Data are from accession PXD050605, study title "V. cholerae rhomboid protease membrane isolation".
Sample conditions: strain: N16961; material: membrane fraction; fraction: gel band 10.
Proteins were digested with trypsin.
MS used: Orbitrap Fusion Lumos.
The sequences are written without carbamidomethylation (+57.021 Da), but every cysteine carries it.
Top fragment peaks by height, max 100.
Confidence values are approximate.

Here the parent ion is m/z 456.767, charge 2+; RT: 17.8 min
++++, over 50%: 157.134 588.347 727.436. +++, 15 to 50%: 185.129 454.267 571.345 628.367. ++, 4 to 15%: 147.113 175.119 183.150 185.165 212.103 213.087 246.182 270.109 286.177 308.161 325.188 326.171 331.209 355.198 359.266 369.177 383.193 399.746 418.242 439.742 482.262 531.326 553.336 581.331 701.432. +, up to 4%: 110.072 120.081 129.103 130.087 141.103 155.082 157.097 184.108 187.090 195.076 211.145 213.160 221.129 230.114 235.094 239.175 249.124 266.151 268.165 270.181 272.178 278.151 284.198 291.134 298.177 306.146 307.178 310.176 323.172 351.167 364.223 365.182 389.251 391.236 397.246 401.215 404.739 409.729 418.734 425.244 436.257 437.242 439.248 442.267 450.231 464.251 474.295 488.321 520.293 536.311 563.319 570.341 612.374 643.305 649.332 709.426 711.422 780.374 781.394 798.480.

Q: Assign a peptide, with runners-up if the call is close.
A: NPLGLSGVR [confident, 99%]

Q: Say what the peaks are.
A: 175.12 -> y1, 184.11 -> a2, 195.08 -> b2-NH3, 212.10 -> b2, 268.17 -> internal PLG, 307.18 -> b3-H2O, 308.16 -> b3-NH3, 325.19 -> b3, 331.21 -> y3, 365.18 -> b4-NH3, 391.24 -> y8-NH3++, 399.75 -> y8++, 401.22 -> y4-NH3, 418.24 -> y4, 531.33 -> y5, 570.34 -> y6-H2O, 588.35 -> y6, 701.43 -> y7, 798.48 -> y8
Apparently also in the isolation window: AIVGPDIVK/2 at m/z 456.28, with 147.11 -> y1, 185.13 -> b2, 246.18 -> y2, 284.20 -> b3, 359.27 -> y3, 474.30 -> y4, 571.35 -> y5, 628.37 -> y6, 727.44 -> y7